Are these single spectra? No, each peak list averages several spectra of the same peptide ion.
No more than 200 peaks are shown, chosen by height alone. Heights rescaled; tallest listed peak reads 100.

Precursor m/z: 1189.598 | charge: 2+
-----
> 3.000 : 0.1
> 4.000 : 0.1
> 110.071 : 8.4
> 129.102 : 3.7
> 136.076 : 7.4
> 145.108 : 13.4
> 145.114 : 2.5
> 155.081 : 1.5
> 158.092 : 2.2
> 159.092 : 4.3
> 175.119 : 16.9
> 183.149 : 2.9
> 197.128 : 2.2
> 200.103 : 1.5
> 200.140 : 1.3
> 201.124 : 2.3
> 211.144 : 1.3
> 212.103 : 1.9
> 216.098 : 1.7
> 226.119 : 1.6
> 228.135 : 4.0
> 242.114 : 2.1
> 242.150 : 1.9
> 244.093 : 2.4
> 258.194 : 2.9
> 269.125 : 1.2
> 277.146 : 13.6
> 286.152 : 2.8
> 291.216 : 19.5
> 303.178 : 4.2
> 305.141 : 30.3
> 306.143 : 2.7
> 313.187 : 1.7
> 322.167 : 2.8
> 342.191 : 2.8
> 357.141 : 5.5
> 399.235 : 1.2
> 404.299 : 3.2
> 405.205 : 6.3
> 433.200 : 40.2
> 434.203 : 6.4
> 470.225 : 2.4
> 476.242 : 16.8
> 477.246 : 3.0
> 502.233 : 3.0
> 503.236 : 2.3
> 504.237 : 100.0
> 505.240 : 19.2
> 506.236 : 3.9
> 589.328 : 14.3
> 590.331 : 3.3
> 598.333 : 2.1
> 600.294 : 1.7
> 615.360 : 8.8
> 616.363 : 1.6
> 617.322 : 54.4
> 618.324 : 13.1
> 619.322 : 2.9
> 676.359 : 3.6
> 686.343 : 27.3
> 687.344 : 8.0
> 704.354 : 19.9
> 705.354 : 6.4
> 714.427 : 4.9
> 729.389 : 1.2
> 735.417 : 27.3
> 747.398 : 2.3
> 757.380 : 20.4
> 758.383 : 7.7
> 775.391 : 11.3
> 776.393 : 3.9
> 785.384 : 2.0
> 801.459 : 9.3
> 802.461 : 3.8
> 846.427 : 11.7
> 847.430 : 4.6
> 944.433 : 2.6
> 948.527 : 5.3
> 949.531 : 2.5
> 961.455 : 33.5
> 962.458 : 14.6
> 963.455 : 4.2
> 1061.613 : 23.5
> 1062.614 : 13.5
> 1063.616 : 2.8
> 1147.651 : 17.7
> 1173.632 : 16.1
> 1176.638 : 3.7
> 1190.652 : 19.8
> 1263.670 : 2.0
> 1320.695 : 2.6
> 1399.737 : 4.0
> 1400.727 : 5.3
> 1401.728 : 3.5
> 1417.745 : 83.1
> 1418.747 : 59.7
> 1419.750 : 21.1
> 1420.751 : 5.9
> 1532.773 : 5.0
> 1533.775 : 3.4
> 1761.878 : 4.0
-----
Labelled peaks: tag ion at 145.108; internal-PG at 155.081; y1-17 at 158.092; y1 at 175.119; internal-QA at 200.103; internal-VQ-28 at 200.140; internal-LS at 201.124; internal-VQ at 228.135; internal-PGS at 242.114; internal-LQ at 242.150; a1 at 277.146; y2-17 at 286.152; y2 at 303.178; b1 at 305.141; b1 13C at 306.143; internal-QAL at 313.187; internal-DPGS at 357.141; y3-17 at 399.235; a2 at 405.205; b2 at 433.200; b2 13C at 434.203; internal-PGSDL at 470.225; a3 at 476.242; a3 13C at 477.246; b3 at 504.237; b3 13C at 505.240; b3 13C2 at 506.236; a4 at 589.328; a4 13C at 590.331; y5-17 at 598.333; b4-17 at 600.294; y5 at 615.360; y5 13C at 616.363; b4 at 617.322; b4 13C at 618.324; b4 13C2 at 619.322; a5 at 676.359; b5-18 at 686.343; b5-18 13C at 687.344; b5 at 704.354; b5 13C at 705.354; y6 at 714.427; a6 at 747.398; b6-18 at 757.380; b6-18 13C at 758.383; b6 at 775.391; b6 13C at 776.393; y7 at 801.459; y7 13C at 802.461; b7 at 846.427; b7 13C at 847.430; b8-17 at 944.433; y8 at 948.527; y8 13C at 949.531; b8 at 961.455; b8 13C at 962.458; b8 13C2 at 963.455; y9 at 1061.613; y9 13C at 1062.614; y9 13C2 at 1063.616; y10 at 1176.638; y11 at 1263.670; y12 at 1320.695; y13-18 at 1399.737; y13-17 at 1400.727; y13-17 13C at 1401.728; y13 at 1417.745; y13 13C at 1418.747; y13 13C2 at 1419.750; y13 13C3 at 1420.751; y14 at 1532.773; y14 13C at 1533.775; y17 at 1761.878
ID: [iTRAQ4plex]-C[Carbamidomethyl]QALSAADPGSDLFSVQALQR
Match confidence: 99%
Could also be: n/a
Intensity explained: 84% | Bond coverage: 18 of 20

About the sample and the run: Taxon: Plasmodium falciparum. How were the ions fragmented? By HCD.